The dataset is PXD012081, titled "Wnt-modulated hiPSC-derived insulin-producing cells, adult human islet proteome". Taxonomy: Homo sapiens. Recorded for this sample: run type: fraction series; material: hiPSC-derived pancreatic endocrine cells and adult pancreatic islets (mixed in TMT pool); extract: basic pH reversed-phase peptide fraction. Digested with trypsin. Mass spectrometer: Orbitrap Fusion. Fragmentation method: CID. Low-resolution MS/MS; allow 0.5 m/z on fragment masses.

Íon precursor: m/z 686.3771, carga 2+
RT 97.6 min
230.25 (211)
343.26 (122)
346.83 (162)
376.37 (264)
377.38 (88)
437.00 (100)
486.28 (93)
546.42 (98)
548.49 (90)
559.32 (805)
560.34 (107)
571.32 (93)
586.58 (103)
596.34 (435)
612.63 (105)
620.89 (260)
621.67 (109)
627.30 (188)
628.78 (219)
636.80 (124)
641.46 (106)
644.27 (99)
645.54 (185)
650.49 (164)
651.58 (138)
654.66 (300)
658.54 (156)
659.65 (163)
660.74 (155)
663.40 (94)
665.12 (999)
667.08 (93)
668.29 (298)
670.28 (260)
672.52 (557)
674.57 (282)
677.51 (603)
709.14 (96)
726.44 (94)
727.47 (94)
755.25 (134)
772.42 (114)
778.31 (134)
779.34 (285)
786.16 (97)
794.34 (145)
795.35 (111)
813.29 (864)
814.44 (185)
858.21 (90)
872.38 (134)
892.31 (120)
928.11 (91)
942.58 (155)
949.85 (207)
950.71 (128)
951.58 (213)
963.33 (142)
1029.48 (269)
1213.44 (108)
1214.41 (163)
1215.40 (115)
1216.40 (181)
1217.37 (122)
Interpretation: [+229.1629]-ITDYGLASFR
Probability correct: 0.99
Alternative assignments: none in contention
Modifications: a TMT 6/10/11-plex tag on the N-terminus | Molecular formula: C60[13C]4H99N14[15N]O18 | Monoisotopic mass: 1370.7397 Da | Error: -0.0 ppm | Matched intensity: 28% | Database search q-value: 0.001 | Protein's organism: Homo sapiens | Order not shown by the fragments: T2-D3, S8-R10
Fragment annotation:
mz,ion
343.26,b1+
559.32,b3+
560.34,b3+ isotope
650.49,y6+
677.51,precursor-H2O++
779.34,b5+
813.29,y7+
814.44,y7+ isotope
892.31,b6+
963.33,b7+
1029.48,y9+